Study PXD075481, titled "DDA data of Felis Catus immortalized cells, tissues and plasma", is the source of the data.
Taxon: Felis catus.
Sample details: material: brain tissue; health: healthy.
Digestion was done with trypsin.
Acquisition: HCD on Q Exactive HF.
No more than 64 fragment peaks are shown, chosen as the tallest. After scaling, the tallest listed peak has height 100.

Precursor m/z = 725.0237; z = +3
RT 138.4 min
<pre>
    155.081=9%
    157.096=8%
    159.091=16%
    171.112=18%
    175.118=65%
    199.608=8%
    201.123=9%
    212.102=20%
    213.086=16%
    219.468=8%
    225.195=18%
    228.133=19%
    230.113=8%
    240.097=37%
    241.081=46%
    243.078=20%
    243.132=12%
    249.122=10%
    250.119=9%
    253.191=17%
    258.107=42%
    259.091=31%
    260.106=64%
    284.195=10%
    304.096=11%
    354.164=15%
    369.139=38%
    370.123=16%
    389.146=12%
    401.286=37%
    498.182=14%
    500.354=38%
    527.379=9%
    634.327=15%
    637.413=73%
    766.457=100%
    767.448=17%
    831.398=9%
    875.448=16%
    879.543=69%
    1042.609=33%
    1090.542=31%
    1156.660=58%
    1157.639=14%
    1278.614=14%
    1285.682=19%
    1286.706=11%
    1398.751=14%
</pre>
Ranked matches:
  MQEQEELENYIEHVLLR | 0.99
Chemical formula: C94H149N25O32S
Calculated monoisotopic mass: 2172.0521 Da
Share of listed intensity explained: 65%
Precursor neutral mass: 2172.049 Da
Peak labels: 175.118 y1 +R | 401.286 y3 +LL | 500.354 y4 +V | 637.413 y5 +H | 766.457 y6 +E | 879.543 y7 +I | 1042.609 y8 +Y | 1156.660 y9 +N | 1285.682 y10 +E | 1398.751 y11 +L | 260.106 b2 +MQ | 389.146 b3 +E | 243.078 b2-NH3 | 230.113 internal QE-CO | 240.097 internal QE-H2O | 241.081 internal EE-H2O | 243.132 internal EL | 258.107 internal QE | 259.091 internal EE